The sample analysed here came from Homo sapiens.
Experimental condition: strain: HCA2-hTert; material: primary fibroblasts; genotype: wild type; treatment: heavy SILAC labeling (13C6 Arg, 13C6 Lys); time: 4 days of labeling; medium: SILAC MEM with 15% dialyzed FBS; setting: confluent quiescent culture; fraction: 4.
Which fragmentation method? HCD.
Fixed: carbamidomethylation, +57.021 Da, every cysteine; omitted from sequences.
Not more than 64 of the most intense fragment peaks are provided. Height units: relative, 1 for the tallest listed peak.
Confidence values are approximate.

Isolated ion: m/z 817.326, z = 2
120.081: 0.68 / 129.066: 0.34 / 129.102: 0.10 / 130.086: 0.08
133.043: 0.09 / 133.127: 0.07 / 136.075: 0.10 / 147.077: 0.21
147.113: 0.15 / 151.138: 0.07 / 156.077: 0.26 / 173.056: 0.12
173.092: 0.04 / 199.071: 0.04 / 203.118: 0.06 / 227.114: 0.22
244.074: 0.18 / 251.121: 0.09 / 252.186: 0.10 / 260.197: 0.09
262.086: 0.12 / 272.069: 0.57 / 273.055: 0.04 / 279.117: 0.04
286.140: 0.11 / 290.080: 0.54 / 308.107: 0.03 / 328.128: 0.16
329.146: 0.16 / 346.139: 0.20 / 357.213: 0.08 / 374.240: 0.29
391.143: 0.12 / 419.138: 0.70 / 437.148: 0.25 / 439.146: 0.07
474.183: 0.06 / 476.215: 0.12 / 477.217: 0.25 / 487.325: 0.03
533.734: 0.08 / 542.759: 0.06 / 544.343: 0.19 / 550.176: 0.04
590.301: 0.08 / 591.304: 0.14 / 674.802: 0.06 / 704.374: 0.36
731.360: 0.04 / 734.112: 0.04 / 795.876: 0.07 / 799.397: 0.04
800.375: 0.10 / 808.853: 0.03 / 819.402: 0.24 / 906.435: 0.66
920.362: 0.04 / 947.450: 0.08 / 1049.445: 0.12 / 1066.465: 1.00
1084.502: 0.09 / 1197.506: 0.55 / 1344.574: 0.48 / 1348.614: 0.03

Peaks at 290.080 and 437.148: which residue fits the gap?
Gap: 147.068 | Match: phenylalanine (F) | Residue mass: 147.068

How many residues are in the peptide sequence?
A total of 13 residues.

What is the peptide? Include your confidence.
ECFMCSDCGLNLK, very high

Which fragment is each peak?
immonium F at 120.081, y1-H2O at 129.102, y1-NH3 at 130.086, immonium C(cam) at 133.043, y1 at 147.113, internal FM-CO at 251.121, y2 at 260.197, a2 at 262.086, b2-H2O at 272.069, internal FM at 279.117, b2 at 290.080, internal CF at 308.107, y3-NH3 at 357.213, y3 at 374.240, b3-H2O at 419.138, b3 at 437.148, internal CFM at 439.146, y4 at 487.325, y9 2+ at 533.734, y5 at 544.343, b4-H2O at 550.176, y6 at 704.374, y7 at 819.402, y8 at 906.435, y9-NH3 at 1049.445, y9 at 1066.465, y10 at 1197.506, y11 at 1344.574

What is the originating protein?
PDZ and LIM domain protein 4 (PDLIM4, P50479), residues 277 to 289.